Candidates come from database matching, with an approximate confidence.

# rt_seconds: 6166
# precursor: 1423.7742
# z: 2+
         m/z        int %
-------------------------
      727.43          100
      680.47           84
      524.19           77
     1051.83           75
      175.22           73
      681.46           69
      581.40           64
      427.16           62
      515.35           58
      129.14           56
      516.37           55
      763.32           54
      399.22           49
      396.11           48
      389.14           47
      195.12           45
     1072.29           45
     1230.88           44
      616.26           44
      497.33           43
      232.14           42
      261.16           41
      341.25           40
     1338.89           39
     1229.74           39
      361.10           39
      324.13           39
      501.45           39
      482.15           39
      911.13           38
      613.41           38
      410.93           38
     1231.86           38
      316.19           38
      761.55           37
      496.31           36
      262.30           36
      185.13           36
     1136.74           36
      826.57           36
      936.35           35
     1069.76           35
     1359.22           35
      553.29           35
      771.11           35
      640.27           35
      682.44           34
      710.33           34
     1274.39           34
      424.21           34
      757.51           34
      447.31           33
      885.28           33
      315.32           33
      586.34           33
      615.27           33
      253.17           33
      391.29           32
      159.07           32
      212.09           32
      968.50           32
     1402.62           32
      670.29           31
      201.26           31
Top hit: VADHTGVTATFGAPLAPTLTVVPDALVGR
Chance of being right: 0.90
PTMs: none
Elemental formula: C128H208N34O39
Precursor mass error: +0.0 ppm
Cleavages seen: 10 of 28
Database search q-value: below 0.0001
Source protein: Fatty acid synthase (MSMEI_4637, I7GCU8)
Location: 1077-1105
Organism: Mycolicibacterium smegmatis
Ions assigned: y1 at 175.22; y2 at 232.14; y5 at 515.35; y7 at 727.43; y8 at 826.57; y15++ at 761.55; y27++ at 1338.89; b5 at 524.19; b6 at 581.40; b7 at 680.47; y5-H2O at 497.33; b8-H2O at 763.32

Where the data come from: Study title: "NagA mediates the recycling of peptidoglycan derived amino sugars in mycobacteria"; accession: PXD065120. The sample comes from Mycolicibacterium smegmatis. Sample conditions: material: whole cells; medium: Middlebrook 7H9; time: mid-exponential phase (OD600 0.8); genotype: wild type. Proteolysis was carried out with trypsin. The mass spectrometer was Orbitrap Fusion. Fragment masses are of low resolution, good to about 0.5 m/z.